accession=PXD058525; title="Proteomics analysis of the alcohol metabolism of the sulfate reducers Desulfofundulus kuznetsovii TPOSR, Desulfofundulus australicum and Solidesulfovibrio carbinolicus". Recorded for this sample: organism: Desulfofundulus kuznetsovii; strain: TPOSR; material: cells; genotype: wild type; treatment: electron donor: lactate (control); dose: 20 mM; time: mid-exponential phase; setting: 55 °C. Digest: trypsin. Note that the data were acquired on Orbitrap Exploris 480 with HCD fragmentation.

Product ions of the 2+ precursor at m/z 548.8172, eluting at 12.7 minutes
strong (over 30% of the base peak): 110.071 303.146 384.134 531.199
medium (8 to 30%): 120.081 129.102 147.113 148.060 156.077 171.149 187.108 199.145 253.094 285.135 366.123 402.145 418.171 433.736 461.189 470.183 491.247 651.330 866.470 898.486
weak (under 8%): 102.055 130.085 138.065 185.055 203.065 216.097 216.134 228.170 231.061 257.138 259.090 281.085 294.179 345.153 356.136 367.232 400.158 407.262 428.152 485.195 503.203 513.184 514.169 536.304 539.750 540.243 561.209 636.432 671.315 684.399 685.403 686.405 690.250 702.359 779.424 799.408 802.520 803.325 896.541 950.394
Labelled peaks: 148.060 (y1 +E), 461.189 (y4 +PSE), 671.315 (y6 +PL), 799.408 (y7 +K), 898.486 (y8 +V), 199.145 (b2 +VV), 636.432 (b6), 259.090 (y2-H2O), 802.520 (b8-H2O), 171.149 (a2), 102.055 (imm. E)
Top hit: VVVKPLPSEE
Conf.: likely, 80%
Also possible: other (long shot, 20%)